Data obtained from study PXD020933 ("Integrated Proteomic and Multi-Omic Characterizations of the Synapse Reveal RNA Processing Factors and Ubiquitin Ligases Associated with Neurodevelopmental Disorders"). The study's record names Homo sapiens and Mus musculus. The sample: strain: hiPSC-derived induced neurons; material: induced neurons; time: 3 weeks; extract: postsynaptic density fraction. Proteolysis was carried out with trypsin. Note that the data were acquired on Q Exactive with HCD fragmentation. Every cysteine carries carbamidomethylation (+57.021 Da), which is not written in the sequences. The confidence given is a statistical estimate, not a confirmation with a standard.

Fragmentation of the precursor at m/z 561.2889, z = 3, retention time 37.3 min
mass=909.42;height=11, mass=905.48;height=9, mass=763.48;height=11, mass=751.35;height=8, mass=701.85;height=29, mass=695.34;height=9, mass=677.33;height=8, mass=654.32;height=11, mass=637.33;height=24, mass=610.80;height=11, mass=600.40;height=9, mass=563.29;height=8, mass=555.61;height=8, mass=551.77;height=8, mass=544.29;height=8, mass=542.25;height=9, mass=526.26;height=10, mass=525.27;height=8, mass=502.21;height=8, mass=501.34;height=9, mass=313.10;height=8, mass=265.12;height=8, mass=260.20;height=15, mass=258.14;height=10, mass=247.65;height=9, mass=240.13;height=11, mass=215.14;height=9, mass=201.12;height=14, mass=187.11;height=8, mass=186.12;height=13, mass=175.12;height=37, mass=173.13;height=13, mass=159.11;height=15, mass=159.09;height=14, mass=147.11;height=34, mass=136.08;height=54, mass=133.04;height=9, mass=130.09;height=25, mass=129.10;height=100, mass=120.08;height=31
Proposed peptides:
* KEEDCKEYVAAVLK (99%)
Modifications: only the fixed ones
Protein match: Vacuolar protein sorting-associated protein 11 homolog (VPS11, Q9H270)
Taxon: Homo sapiens
Precursor neutral mass: 1680.845 Da
Order not fixed by the main ion series: K1-E2, E3-D4, C5-E7, A10-V12
What each peak is:
129.10,y1-H2O
130.09,y1-NH3
133.04,imm C(cam)
136.08,imm Y
147.11,y1
240.13,b2-H2O
258.14,b2
260.20,y2
501.34,y5
502.21,b4
555.61,p-NH3³⁺
600.40,y6
763.48,y7